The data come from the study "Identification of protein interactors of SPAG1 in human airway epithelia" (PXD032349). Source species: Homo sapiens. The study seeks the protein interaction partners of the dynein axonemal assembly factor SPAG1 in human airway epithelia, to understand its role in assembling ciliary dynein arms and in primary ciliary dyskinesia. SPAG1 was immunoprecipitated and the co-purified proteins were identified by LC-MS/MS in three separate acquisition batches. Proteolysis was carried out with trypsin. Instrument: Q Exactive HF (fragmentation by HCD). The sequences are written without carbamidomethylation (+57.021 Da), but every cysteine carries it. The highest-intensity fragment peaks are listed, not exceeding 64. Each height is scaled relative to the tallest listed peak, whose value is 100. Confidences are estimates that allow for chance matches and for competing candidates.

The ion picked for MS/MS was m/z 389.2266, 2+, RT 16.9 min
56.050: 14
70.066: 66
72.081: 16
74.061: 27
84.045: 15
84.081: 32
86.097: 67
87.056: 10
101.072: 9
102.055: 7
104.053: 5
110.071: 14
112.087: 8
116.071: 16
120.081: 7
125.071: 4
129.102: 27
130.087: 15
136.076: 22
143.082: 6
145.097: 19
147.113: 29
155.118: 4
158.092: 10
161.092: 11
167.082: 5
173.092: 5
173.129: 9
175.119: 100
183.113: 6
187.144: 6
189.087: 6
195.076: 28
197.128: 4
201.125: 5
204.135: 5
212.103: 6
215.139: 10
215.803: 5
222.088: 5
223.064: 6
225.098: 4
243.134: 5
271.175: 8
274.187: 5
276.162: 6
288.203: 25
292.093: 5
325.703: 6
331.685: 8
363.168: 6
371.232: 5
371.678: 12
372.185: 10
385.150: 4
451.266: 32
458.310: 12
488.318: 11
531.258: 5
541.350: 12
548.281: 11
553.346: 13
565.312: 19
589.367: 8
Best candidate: TSTVLTR (prob. 80%) / TSTNKVK (prob. 10%)
Another sequence also explains some of the peaks.
Neutral mass: 776.439 Da
What each peak is under the best match:
56.050: 14 <?>
70.066: 66 <?>
72.081: 16 <immonium V>
74.061: 27 <a1>
84.045: 15 <?>
84.081: 32 <?>
86.097: 67 <immonium L/I>
87.056: 10 <?>
101.072: 9 <?>
102.055: 7 <?>
104.053: 5 <?>
110.071: 14 <?>
112.087: 8 <immonium R-NH3>
116.071: 16 <?>
120.081: 7 <?>
125.071: 4 <?>
129.102: 27 <?>
130.087: 15 <?>
136.076: 22 <?>
143.082: 6 <?>
145.097: 19 <?>
147.113: 29 <?>
155.118: 4 <?>
158.092: 10 <y1-NH3>
161.092: 11 <a2>
167.082: 5 <?>
173.092: 5 <?>
173.129: 9 <?>
175.119: 100 <y1>
183.113: 6 <?>
187.144: 6 <?>
189.087: 6 <b2>
195.076: 28 <?>
197.128: 4 <?>
201.125: 5 <?>
204.135: 5 <?>
212.103: 6 <?>
215.139: 10 <?>
215.803: 5 <?>
222.088: 5 <?>
223.064: 6 <?>
225.098: 4 <?>
243.134: 5 <?>
271.175: 8 <?>
274.187: 5 <?>
276.162: 6 <y2>
288.203: 25 <?>
292.093: 5 <?>
325.703: 6 <?>
331.685: 8 <?>
363.168: 6 <?>
371.232: 5 <?>
371.678: 12 <?>
372.185: 10 <?>
385.150: 4 <?>
451.266: 32 <?>
458.310: 12 <?>
488.318: 11 <y4>
531.258: 5 <?>
541.350: 12 <?>
548.281: 11 <?>
553.346: 13 <?>
565.312: 19 <?>
589.367: 8 <y5>